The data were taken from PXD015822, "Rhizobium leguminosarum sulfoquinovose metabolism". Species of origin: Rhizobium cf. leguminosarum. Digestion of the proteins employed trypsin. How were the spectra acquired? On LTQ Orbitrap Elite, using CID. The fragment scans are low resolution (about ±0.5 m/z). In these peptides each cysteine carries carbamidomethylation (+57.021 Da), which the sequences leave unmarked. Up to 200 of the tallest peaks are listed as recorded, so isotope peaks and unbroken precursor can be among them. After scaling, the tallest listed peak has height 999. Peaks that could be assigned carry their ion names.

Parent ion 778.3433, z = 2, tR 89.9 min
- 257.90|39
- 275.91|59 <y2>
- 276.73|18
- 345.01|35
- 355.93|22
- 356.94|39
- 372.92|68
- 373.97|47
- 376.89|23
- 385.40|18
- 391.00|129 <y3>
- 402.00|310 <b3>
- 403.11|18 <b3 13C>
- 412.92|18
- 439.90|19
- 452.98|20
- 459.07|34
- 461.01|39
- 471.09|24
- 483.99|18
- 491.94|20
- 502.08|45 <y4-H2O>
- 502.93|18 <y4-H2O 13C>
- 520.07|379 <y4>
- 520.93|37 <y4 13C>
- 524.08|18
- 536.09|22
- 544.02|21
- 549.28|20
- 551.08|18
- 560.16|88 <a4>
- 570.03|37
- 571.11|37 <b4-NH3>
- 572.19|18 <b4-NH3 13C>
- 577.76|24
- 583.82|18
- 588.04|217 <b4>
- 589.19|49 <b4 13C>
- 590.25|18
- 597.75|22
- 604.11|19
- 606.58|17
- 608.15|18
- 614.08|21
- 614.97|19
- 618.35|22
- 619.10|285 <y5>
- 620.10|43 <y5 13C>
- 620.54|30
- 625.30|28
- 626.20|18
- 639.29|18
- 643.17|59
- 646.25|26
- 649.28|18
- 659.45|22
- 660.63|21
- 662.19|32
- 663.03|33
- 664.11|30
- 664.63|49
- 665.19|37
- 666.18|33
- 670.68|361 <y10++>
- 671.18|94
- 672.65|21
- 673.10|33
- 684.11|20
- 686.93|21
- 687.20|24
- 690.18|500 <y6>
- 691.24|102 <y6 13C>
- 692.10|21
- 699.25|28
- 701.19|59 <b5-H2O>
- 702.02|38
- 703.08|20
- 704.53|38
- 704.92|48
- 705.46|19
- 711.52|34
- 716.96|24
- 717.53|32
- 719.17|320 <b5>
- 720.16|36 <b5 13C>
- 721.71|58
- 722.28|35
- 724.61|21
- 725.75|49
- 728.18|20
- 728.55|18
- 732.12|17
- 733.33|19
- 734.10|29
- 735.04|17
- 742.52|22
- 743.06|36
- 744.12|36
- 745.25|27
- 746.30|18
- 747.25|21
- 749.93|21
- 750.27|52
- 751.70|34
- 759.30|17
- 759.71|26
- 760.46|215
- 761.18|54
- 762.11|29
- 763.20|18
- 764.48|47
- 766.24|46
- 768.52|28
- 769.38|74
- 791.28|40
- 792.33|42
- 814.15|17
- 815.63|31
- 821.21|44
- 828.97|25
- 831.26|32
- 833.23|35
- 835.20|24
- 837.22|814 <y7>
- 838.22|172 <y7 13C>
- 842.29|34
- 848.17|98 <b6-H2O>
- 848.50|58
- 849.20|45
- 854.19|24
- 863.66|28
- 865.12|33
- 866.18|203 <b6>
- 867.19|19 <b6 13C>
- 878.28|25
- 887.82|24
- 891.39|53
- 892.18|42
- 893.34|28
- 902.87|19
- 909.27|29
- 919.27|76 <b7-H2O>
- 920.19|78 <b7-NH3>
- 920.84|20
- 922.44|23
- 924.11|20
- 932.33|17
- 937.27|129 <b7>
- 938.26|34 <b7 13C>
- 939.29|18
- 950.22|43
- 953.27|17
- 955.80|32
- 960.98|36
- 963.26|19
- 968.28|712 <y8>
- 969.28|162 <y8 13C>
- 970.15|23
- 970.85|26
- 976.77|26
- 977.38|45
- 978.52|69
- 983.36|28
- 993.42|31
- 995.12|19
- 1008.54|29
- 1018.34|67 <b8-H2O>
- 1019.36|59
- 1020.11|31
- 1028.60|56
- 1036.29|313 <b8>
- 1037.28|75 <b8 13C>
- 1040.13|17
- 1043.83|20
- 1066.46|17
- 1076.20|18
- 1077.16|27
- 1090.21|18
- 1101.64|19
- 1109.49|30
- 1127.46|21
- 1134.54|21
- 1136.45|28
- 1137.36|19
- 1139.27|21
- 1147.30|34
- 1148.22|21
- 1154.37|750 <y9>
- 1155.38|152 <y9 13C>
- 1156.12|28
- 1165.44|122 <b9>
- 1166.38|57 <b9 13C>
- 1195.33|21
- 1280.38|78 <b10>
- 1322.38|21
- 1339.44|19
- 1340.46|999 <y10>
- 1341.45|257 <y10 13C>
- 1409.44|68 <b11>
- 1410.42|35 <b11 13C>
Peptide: SQWWMFAVEDEK (firm, 99%)
PTMs: none
Chemical formula: C72H98N16O21S
Mass error: -6.0 ppm
Backbone bonds with an ion: 10 of 11